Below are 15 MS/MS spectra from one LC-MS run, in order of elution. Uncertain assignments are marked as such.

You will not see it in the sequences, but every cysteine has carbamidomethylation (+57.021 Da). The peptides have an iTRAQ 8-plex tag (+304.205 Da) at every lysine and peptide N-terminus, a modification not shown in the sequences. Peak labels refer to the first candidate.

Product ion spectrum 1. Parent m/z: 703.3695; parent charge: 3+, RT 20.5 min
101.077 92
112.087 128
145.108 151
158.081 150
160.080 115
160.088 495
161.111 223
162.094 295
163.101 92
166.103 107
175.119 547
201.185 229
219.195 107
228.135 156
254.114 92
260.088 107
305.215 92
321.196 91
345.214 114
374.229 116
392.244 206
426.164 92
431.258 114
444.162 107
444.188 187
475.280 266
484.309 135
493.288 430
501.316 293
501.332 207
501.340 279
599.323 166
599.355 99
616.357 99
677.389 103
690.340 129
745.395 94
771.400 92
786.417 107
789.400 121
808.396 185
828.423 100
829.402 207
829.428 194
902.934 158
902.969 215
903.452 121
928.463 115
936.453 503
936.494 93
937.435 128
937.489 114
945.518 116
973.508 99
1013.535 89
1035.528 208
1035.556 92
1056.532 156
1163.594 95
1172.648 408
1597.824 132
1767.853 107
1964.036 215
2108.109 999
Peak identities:
ion	m/z
imm R-NH3	112.087
y(1)	175.119
internal SGD	260.088
whole tag	305.215
b(1)	392.244
b(2)-H2O	475.280
b(2)	493.288
y(4)	501.332
y(5)-NH3	599.323
y(5)	616.357
b(4)	677.389
y(6)	745.395
y(15)²⁺	808.396
y(7)-H2O	828.423
y(7)-NH3	829.428
b(7)	936.453
y(8)	945.518
b(8)	1035.528
y(9)-NH3	1056.532
b(9)	1163.594
y(10)	1172.648
y(15)-H2O	1597.824
Candidate peptides:
* STPSSGDVQVTEDAVRR | very strong
Formula: C79[13C]7H146N27[15N]O33; Theoretical neutral mass: 2107.0812 Da; Precursor mass error: +2.6 ppm; Bond coverage: 10 of 16

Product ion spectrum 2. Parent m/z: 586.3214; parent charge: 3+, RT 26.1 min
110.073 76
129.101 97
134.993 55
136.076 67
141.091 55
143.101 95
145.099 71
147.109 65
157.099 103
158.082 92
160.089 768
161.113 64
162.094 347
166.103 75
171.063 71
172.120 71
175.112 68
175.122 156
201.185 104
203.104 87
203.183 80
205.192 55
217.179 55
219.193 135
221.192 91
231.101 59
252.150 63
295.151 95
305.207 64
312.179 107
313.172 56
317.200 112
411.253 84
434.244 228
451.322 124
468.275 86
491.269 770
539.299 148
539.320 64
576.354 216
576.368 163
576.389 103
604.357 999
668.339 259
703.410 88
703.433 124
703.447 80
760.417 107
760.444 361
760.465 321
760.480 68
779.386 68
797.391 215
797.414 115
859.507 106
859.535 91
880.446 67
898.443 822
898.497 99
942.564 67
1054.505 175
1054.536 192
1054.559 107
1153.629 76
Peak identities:
ion	m/z
imm H	110.073
internal VG-CO	129.101
internal VG	157.099
y(1)	175.122
y(2)-NH3	295.151
y(2)	312.179
y(3)	411.253
b(2)	491.269
y(4)	539.299
a(3)	576.368
b(3)	604.357
y(5)	668.339
b(4)	703.433
b(5)	760.444
y(6)-H2O	779.386
y(6)	797.391
b(6)	859.507
y(7)	898.443
b(7)-H2O	942.564
y(9)	1054.536
Candidate peptides:
* EGIVGVTEEQVHR | very strong
Formula: C68[13C]7H125N22[15N]O25; Theoretical neutral mass: 1755.9422 Da; Precursor mass error: +0.1 ppm; Bond coverage: 11 of 12

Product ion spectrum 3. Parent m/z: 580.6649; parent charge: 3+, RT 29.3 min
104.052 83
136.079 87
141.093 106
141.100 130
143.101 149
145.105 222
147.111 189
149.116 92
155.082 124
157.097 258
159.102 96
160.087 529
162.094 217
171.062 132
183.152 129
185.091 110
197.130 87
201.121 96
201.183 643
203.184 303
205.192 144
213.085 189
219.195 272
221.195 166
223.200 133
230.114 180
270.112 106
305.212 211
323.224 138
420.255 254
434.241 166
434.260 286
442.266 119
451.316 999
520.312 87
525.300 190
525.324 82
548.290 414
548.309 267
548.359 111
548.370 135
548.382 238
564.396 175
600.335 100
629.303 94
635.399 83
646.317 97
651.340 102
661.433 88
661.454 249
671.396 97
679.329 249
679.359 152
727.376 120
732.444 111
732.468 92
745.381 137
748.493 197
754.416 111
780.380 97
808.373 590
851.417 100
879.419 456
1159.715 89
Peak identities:
ion	m/z
imm M	104.052
whole tag	305.212
b(1)	434.260
y(1)	451.316
a(2)	520.312
b(2)	548.290
y(2)	564.396
a(3)	651.340
y(3)	661.454
b(3)	679.329
y(4)	748.493
a(4)	780.380
b(4)	808.373
a(5)	851.417
b(5)	879.419
Candidate peptides:
* ENMEAISPLK | very strong
Formula: C62[13C]14H130N18[15N]2O23S; Theoretical neutral mass: 1738.9749 Da; Precursor mass error: -1.2 ppm; Bond coverage: 9 of 9

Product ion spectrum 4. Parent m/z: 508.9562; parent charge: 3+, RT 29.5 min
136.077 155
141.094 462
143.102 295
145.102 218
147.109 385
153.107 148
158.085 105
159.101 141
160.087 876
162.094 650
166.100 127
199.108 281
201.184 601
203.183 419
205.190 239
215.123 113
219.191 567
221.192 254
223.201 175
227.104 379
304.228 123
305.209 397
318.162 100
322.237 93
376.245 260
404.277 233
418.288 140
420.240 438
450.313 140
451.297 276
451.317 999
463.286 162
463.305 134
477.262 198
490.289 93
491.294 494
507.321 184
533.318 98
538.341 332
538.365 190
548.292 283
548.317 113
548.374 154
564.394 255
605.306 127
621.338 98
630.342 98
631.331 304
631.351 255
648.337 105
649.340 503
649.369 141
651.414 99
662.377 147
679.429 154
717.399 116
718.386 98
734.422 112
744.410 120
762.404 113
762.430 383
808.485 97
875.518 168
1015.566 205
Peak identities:
ion	m/z
y(1)	451.317
a(1)	463.305
b(1)	491.294
y(2)	564.394
y(3)	679.429
b(3)	717.399
y(4)	808.485
Candidate peptides:
* WPEEDLK | strong
Formula: C56[13C]14H109N15[15N]2O20; Theoretical neutral mass: 1523.8445 Da; Precursor mass error: +1.5 ppm; Bond coverage: 5 of 6

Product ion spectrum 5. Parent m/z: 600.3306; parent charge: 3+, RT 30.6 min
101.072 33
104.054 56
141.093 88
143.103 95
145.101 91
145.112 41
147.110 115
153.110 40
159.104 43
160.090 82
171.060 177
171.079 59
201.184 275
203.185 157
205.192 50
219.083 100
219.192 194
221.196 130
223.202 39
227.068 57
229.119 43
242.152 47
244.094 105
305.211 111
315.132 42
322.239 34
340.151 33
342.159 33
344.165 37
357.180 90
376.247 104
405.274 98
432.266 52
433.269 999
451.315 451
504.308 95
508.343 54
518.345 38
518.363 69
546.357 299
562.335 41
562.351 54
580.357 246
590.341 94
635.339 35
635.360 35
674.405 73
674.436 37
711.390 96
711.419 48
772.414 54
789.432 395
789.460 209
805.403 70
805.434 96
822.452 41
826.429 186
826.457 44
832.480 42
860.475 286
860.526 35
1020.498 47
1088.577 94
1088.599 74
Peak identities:
ion	m/z
imm Q	101.072
imm M	104.054
internal ID	229.119
internal QD	244.094
whole tag	305.211
a(1)	405.274
b(1)	433.269
y(1)	451.315
a(2)	518.363
b(2)	546.357
y(2)-H2O	562.351
y(2)	580.357
b(3)	674.405
y(3)	711.390
b(4)-NH3	772.414
b(4)	789.432
y(4)	826.429
a(5)	832.480
b(5)	860.475
b(7)	1088.599
Candidate peptides:
* QIQDAIDMEK | very strong
Formula: C63[13C]14H131N19[15N]2O25S; Theoretical neutral mass: 1797.9756 Da; Precursor mass error: -3.1 ppm; Bond coverage: 9 of 9

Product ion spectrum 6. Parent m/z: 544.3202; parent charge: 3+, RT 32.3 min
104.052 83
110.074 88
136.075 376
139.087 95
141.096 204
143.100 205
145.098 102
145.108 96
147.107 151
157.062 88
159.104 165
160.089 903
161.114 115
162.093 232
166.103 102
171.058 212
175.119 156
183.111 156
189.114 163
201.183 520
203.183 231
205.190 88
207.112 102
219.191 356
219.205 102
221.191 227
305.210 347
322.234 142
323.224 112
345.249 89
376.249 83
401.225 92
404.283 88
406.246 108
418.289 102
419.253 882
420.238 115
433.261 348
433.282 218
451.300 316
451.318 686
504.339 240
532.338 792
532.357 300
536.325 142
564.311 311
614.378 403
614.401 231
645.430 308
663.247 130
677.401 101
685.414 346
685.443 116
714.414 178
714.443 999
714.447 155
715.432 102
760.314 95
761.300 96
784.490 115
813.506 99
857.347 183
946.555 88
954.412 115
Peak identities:
ion	m/z
imm Y	136.075
whole tag	305.210
b(1)	419.253
y(1)	451.318
a(2)	504.339
b(2)	532.338
y(2)	614.378
y(3)	685.414
Candidate peptides:
* NLEVWAYK | very strong
Formula: C63[13C]14H119N17[15N]2O19; Theoretical neutral mass: 1629.9340 Da; Precursor mass error: +2.9 ppm; Bond coverage: 5 of 7

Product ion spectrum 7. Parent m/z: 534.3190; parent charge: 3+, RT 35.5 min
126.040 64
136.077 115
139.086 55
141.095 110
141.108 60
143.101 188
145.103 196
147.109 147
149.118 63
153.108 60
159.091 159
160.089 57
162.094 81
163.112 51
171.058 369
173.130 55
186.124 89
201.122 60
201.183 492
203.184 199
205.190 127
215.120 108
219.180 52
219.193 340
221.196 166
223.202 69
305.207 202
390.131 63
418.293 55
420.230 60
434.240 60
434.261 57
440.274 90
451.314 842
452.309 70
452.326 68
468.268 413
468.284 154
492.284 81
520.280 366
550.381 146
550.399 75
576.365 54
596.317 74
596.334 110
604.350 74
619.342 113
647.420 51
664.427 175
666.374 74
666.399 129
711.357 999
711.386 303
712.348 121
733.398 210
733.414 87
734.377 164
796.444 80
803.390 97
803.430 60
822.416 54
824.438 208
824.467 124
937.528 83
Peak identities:
ion	m/z
whole tag	305.207
b(1)	420.230
y(1)	451.314
y(2)	550.381
y(3)	664.427
a(5)	796.444
b(5)	824.438
b(6)	937.528
Candidate peptides:
* DLFGSLNVK | strong
Formula: C59[13C]14H121N17[15N]2O20; Theoretical neutral mass: 1599.9446 Da; Precursor mass error: -5.9 ppm; Bond coverage: 5 of 8

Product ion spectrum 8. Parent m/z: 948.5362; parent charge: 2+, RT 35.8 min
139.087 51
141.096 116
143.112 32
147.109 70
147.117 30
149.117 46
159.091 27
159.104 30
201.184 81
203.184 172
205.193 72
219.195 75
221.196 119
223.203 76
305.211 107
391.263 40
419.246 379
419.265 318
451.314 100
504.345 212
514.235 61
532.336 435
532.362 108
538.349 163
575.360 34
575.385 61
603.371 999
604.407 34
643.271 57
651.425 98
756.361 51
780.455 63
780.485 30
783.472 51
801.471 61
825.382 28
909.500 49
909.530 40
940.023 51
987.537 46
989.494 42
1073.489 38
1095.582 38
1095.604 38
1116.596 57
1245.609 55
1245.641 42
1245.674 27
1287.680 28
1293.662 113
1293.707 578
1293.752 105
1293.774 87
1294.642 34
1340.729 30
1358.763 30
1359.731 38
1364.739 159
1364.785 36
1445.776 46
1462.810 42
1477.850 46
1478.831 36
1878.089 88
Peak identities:
ion	m/z
imm W	159.091
whole tag	305.211
a(1)	391.263
y(1)	451.314
a(2)	504.345
b(2)	532.336
y(2)	538.349
a(3)	575.385
b(3)	603.371
internal PTWEE	643.271
y(3)	651.425
internal PTWEEL	756.361
y(4)	780.485
b(5)-H2O	783.472
b(5)	801.471
y(5)	909.530
prec-NH3²⁺	940.023
b(6)	987.537
y(6)	1095.604
b(7)	1116.596
b(8)	1245.641
y(8)	1293.707
b(9)-H2O	1340.729
y(9)	1364.739
b(10)	1445.776
y(10)	1477.850
Candidate peptides:
* NLAPTWEELSK | very strong
Formula: C72[13C]14H138N20[15N]2O25; Theoretical neutral mass: 1895.0614 Da; Precursor mass error: -1.9 ppm; Bond coverage: 9 of 10

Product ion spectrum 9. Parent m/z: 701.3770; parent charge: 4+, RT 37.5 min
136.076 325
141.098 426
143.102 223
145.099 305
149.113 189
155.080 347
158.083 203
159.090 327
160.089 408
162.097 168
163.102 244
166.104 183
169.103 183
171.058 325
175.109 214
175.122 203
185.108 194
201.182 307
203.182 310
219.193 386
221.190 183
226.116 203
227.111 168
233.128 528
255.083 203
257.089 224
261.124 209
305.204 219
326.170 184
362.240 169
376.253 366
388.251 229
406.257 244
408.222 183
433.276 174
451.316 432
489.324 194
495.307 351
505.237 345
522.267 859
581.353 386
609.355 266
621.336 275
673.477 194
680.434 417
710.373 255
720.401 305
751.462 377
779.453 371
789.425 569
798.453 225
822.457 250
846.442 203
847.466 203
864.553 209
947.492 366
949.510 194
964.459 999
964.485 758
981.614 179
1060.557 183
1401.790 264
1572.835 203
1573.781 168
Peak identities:
ion	m/z
imm Y	136.076
imm W	159.090
y(1)	175.122
b(1)	406.257
internal PRLQ	495.307
y(4)-NH3	505.237
y(4)	522.267
y(5)	621.336
b(3)	720.401
y(7)	789.425
y(8)	846.442
y(9)	947.492
b(5)	964.459
b(10)	1572.835
Candidate peptides:
* TQWEDPRLQNVAITGPAVPYSR | strong
Formula: C118[13C]7H196N35[15N]O37; Theoretical neutral mass: 2801.4767 Da; Precursor mass error: +0.8 ppm; Bond coverage: 10 of 21

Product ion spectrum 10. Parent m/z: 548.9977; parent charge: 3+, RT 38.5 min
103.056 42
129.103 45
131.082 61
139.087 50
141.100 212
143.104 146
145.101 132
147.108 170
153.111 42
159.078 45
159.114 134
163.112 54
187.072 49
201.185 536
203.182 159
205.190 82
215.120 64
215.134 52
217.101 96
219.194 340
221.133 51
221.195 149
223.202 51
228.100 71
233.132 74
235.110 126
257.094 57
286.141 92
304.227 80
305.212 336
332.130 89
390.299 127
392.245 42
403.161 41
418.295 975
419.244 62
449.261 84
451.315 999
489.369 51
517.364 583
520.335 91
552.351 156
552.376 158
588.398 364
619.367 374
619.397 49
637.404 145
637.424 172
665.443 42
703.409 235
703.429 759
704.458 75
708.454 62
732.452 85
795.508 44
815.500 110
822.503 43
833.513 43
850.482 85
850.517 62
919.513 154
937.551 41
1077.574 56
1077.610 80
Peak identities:
ion	m/z
internal SA-CO	131.082
internal SA	159.078
internal AD	187.072
internal VAD	286.141
whole tag	305.212
a(1)	390.299
b(1)	418.295
y(1)	451.315
a(2)	489.369
b(2)	517.364
b(3)	588.398
y(3)-H2O	619.397
y(3)	637.424
b(4)	703.429
y(4)	708.454
a(5)	822.503
b(5)	850.482
b(6)-H2O	919.513
b(8)-H2O	1077.574
Candidate peptides:
* IVADFSASVK | very strong
Formula: C61[13C]14H125N17[15N]2O21; Theoretical neutral mass: 1643.9708 Da; Precursor mass error: +0.3 ppm; Bond coverage: 8 of 9

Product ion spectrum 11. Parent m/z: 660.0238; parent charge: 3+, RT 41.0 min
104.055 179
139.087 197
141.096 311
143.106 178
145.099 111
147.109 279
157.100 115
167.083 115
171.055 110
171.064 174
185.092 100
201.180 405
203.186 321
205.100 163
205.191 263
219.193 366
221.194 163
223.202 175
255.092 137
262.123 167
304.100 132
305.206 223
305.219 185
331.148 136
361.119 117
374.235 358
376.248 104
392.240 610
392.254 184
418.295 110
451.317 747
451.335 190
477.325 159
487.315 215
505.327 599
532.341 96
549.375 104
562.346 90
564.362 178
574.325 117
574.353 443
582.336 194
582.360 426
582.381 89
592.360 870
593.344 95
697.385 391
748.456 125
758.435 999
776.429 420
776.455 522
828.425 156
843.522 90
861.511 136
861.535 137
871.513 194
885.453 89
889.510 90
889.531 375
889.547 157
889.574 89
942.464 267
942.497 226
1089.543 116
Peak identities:
ion	m/z
imm M	104.055
internal SP-H2O	167.083
internal SP	185.092
internal GGMD	361.119
b(1)	392.240
y(1)	451.317
a(2)	477.325
b(2)-H2O	487.315
b(2)	505.327
a(3)	564.362
b(3)-H2O	574.353
y(2)	582.360
b(3)	592.360
y(3)	697.385
b(5)-H2O	758.435
b(5)	776.455
y(4)	828.425
a(6)	861.535
b(6)-H2O	871.513
y(5)	885.453
b(6)	889.531
y(6)	942.464
y(7)	1089.543
Candidate peptides:
* SISPSIFGGMDMK | very strong
Formula: C73[13C]14H144N20[15N]2O25S2; Theoretical neutral mass: 1977.0525 Da; Precursor mass error: -1.5 ppm; Bond coverage: 11 of 12

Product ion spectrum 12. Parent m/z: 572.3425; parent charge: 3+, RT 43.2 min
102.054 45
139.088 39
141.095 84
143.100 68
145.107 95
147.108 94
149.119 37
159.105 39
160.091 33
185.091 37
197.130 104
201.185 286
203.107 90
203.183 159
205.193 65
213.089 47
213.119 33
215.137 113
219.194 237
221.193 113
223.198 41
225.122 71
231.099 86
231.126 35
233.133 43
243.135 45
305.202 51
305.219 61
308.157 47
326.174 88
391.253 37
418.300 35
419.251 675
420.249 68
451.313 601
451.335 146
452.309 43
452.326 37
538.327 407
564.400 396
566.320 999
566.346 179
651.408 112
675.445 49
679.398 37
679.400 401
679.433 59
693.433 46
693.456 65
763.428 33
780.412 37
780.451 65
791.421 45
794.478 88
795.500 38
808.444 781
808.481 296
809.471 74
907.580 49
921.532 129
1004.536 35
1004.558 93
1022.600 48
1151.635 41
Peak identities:
ion	m/z
imm E	102.054
internal LT	215.137
a(1)	391.253
b(1)	419.251
y(1)	451.313
a(2)	538.327
y(2)	564.400
b(2)	566.320
prec-H2O³⁺	566.346
a(3)	651.408
y(3)-H2O	675.445
b(3)	679.400
y(3)	693.456
a(4)	780.451
b(4)-NH3	791.421
y(4)	794.478
b(4)	808.444
y(5)	907.580
b(5)	921.532
b(6)-H2O	1004.558
b(6)	1022.600
b(7)	1151.635
Candidate peptides:
* NFLELTELK | very strong
Formula: C65[13C]14H131N17[15N]2O22; Theoretical neutral mass: 1714.0126 Da; Precursor mass error: -4.1 ppm; Bond coverage: 8 of 8

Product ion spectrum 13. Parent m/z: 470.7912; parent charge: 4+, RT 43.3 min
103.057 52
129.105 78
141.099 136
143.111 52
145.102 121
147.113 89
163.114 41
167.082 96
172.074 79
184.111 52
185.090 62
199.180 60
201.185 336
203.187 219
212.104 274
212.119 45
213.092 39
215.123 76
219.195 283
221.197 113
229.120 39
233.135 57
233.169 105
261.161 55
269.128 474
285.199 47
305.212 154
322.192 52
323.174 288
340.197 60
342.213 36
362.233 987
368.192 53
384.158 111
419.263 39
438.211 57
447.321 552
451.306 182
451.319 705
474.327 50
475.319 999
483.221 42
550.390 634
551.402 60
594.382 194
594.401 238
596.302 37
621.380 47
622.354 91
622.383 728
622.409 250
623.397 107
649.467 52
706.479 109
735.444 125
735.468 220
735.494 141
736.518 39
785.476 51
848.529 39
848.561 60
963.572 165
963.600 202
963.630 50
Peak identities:
ion	m/z
internal PN	212.104
internal ID	229.120
internal LF	261.161
whole tag	305.212
b(1)	362.233
internal PNGV	368.192
a(2)	447.321
y(1)	451.319
b(2)	475.319
y(2)	550.390
a(3)	594.401
y(9)-NH3²⁺	621.380
b(3)	622.383
y(3)	649.467
y(4)	706.479
b(4)	735.468
b(5)	848.561
b(6)	963.572
Candidate peptides:
* GLFIIDPNGVVK | very strong
Formula: C74[13C]14H146N20[15N]2O22; Theoretical neutral mass: 1879.1392 Da; Precursor mass error: -1.9 ppm; Bond coverage: 10 of 11

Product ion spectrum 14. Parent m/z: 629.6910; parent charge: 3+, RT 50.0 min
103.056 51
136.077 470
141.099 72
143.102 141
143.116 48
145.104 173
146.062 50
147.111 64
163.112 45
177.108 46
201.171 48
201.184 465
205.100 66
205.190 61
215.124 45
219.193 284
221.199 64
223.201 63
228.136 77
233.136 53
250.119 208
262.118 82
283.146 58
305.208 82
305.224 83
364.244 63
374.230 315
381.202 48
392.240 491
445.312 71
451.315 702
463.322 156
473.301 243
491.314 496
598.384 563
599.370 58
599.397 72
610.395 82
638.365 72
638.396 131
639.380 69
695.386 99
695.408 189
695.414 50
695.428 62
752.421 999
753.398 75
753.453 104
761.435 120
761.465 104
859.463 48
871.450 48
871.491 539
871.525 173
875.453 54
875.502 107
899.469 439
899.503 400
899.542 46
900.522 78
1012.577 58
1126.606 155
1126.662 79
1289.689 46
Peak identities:
ion	m/z
imm Y	136.077
internal IN	228.136
internal FGG	262.118
a(1)	364.244
b(1)	392.240
y(1)	451.315
a(2)	463.322
b(2)-H2O	473.301
b(2)	491.314
y(2)	598.384
a(3)	610.395
b(4)	695.408
b(5)	752.421
y(3)	761.435
a(6)	871.491
y(4)	875.502
b(6)	899.503
b(7)	1012.577
b(8)	1126.606
b(9)	1289.689
Candidate peptides:
* SVFGGFINYFK | very strong
Formula: C78[13C]14H135N19[15N]2O21; Theoretical neutral mass: 1886.0552 Da; Precursor mass error: -2.1 ppm; Bond coverage: 9 of 10

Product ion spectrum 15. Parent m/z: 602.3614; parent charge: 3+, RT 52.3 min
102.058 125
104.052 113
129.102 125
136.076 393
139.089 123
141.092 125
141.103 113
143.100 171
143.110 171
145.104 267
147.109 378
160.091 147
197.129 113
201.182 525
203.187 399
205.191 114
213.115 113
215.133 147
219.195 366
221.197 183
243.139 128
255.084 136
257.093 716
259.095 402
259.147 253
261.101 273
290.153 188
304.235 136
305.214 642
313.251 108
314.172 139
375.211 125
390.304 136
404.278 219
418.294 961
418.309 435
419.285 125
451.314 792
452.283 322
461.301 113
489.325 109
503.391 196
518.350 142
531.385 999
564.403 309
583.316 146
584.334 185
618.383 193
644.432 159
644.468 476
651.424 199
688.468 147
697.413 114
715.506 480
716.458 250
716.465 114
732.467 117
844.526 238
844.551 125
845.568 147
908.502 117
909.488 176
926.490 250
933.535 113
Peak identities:
ion	m/z
imm M	104.052
y(1)	451.314
b(1)	452.283
y(2)	564.403
b(2)	583.316
b(5)-H2O	908.502
b(5)	926.490
Candidate peptides:
* FMLETMLALK | weak

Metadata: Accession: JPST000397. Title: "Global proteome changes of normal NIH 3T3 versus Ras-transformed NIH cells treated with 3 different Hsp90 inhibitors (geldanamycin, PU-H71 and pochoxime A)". The analysed material came from Mus musculus. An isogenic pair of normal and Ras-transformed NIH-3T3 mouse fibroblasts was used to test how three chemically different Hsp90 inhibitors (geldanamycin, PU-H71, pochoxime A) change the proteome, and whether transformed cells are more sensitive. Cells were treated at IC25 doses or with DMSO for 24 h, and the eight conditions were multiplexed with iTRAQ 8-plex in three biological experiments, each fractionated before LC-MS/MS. Sample details: material: cultured fibroblast cells; time: 24 h treatment; medium: DMEM with 10% fetal bovine serum; mixed in run: normal NIH-3T3 and Ras-transformed NIH-3T3 cells treated with vehicle (DMSO), geldanamycin, PU-H71 or pochoxime A. Proteins were proteolysed with trypsin. Data were collected on TripleTOF 5600.